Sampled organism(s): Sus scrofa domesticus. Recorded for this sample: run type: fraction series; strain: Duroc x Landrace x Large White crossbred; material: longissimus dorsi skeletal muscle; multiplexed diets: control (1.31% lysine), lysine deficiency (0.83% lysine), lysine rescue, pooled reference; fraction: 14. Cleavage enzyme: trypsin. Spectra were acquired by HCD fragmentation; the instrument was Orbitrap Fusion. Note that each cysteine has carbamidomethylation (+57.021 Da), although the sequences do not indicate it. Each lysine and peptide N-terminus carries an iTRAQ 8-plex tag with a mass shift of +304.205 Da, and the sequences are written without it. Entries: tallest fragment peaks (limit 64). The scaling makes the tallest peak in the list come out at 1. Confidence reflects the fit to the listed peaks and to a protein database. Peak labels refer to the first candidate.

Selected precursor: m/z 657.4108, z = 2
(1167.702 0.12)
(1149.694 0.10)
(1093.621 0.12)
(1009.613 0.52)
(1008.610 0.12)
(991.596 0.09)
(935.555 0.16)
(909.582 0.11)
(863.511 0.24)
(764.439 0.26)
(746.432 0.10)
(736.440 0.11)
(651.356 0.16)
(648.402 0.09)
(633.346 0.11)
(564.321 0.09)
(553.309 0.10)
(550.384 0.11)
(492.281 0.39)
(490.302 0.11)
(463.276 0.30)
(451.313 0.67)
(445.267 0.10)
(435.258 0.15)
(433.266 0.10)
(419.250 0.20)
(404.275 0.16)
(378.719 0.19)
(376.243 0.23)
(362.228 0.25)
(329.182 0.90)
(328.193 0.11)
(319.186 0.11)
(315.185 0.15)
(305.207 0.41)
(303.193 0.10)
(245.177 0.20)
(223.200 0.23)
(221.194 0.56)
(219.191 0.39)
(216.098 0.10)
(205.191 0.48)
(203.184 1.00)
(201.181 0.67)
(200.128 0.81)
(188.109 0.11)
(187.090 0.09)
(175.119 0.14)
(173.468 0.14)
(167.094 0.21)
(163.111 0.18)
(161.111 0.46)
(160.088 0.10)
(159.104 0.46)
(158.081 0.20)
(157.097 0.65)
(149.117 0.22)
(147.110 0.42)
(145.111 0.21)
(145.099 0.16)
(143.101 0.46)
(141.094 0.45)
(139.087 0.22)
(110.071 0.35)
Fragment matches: y1 at 451.313 | y2 at 550.384 | b1 at 362.228 | b2 at 463.276 | b3 at 564.321 | b4 at 651.356 | b5 at 764.439 | b6 at 863.511 | y6-NH3 at 935.555 | b2-H2O at 445.267 | b4-H2O at 633.346 | b5-H2O at 746.432 | a5 at 736.440 | prec-H2O^2 at 648.402 | intact tag at 305.207
Likeliest peptide: GTTSLVK
Confidence: almost certain
Chemical formula: C44[13C]14H104N14[15N]2O17 | Monoisotopic mass: 1312.8176 Da | Share of listed intensity explained: 19% | Observed mass: 1312.807 Da | Residues the ladder does not order: none